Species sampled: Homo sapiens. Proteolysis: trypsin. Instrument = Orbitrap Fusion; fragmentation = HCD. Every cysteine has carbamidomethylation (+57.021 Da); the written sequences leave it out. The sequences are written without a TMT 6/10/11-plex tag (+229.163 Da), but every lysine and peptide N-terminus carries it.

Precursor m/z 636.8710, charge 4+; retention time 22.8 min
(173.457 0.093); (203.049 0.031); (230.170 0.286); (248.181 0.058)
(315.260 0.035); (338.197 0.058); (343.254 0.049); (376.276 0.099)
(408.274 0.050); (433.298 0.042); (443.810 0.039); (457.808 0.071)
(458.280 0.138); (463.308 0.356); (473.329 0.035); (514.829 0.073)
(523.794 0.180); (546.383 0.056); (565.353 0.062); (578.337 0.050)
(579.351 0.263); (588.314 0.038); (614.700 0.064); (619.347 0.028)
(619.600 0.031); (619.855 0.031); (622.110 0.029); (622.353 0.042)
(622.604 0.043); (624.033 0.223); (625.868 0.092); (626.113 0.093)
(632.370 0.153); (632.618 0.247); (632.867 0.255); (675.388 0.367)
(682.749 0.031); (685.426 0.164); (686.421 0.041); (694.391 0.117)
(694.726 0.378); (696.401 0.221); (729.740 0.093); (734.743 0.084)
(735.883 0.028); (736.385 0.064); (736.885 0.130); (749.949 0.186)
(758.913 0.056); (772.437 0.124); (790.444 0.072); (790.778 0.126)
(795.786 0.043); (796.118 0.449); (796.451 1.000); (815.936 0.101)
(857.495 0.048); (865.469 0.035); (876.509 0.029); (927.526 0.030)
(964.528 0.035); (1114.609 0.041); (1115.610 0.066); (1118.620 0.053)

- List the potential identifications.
  - IDKVNEIVETNRPDSK (high, 99%)

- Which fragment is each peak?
  230.170: cleaved tag | 315.260: a1 | 338.197: y4(2+) | 343.254: b1 | 376.276: y1 | 408.274: b3(2+) | 457.808: b4(2+) | 458.280: b2 | 463.308: y2 | 514.829: b5(2+) | 523.794: y7(2+) | 578.337: y3 | 579.351: b6(2+) | 588.314: y8(2+) | 624.033: b12(3+) | 632.370: precursor-H2O(4+) | 632.618: precursor-NH3(4+) | 632.867: precursor-NH3(4+)+i | 675.388: y4 | 685.426: b8(2+) | 694.391: y10(2+) | 694.726: b14(3+) | 696.401: y14(3+) | 734.743: y15(3+) | 749.949: b9(2+) | 758.913: y11(2+) | 815.936: y12(2+) | 857.495: b11(2+) | 865.469: y13(2+) | 927.526: y6-H2O

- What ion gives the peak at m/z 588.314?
  The peak at m/z 588.314 is the ion y8(2+), which here means the last 8 residues (ETNRPDSK), charge 2+.

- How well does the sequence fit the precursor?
  Theory gives m/z 636.8705; the error is then +0.8 ppm.

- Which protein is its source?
  26S proteasome non-ATPase regulatory subunit 6 (PSMD6, Q15008), residues 347 to 362.

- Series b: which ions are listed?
  b1, b2, b3, b4, b5, b6, b8, b9, b11, b12 and b14.